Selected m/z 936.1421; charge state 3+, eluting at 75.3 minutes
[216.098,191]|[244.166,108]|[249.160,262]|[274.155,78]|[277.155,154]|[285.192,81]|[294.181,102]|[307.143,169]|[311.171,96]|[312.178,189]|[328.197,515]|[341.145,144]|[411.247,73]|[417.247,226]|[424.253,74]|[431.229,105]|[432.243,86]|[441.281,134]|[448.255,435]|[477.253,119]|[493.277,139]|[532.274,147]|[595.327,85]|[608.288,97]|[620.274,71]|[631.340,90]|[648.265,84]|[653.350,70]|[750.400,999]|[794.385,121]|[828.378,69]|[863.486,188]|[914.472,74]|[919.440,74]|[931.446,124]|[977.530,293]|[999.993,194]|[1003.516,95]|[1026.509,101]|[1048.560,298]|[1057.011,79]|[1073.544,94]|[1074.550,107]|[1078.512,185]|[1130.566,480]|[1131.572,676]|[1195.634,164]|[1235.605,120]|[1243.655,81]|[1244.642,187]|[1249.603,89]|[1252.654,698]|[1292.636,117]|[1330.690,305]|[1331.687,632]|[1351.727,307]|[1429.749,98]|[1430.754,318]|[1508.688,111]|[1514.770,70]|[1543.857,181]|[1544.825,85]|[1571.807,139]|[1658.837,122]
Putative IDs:
1) YLK(carb)FVNPDQSGYVGFANLPNQVHR - 90%
Modifications: carbamylation on K3
Calculated mass: 2805.3987 Da
Mass error: +2.1 ppm
Explained intensity: 51%
Protein's organism: Dreissena polymorpha
Order taken from the database: Y1-L2, P7-Q9, N20-Q21, H23-R24
Fragment assignments:
[216.098,191] <internal QS>|[244.166,108] <?>|[249.160,262] <a2>|[274.155,78] <?>|[277.155,154] <b2>|[285.192,81] <internal LK(carb)>|[294.181,102] <?>|[307.143,169] <?>|[311.171,96] <internal VNP>|[312.178,189] <y2>|[328.197,515] <?>|[341.145,144] <internal PDQ>|[411.247,73] <y3>|[417.247,226] <?>|[424.253,74] <?>|[431.229,105] <b3-17>|[432.243,86] <y7^2>|[441.281,134] <?>|[448.255,435] <b3>|[477.253,119] <?>|[493.277,139] <?>|[532.274,147] <?>|[595.327,85] <b4>|[608.288,97] <?>|[620.274,71] <?>|[631.340,90] <?>|[648.265,84] <internal PDQSGY>|[653.350,70] <y5>|[750.400,999] <y6>|[794.385,121] <?>|[828.378,69] <?>|[863.486,188] <y7>|[914.472,74] <?>|[919.440,74] <?>|[931.446,124] <?>|[977.530,293] <y8>|[999.993,194] <y18^2>|[1003.516,95] <?>|[1026.509,101] <?>|[1048.560,298] <y9>|[1057.011,79] <y19^2>|[1073.544,94] <?>|[1074.550,107] <?>|[1078.512,185] <?>|[1130.566,480] <b9-18>|[1131.572,676] <?>|[1195.634,164] <y10>|[1235.605,120] <b10>|[1243.655,81] <?>|[1244.642,187] <?>|[1249.603,89] <?>|[1252.654,698] <y11>|[1292.636,117] <b11>|[1330.690,305] <?>|[1331.687,632] <?>|[1351.727,307] <y12>|[1429.749,98] <?>|[1430.754,318] <?>|[1508.688,111] <?>|[1514.770,70] <?>|[1543.857,181] <?>|[1544.825,85] <?>|[1571.807,139] <y14>|[1658.837,122] <y15>

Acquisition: The analysed material came from Dreissena polymorpha. The peptides result from digestion with trypsin. What were the spectra measured on? Q Exactive.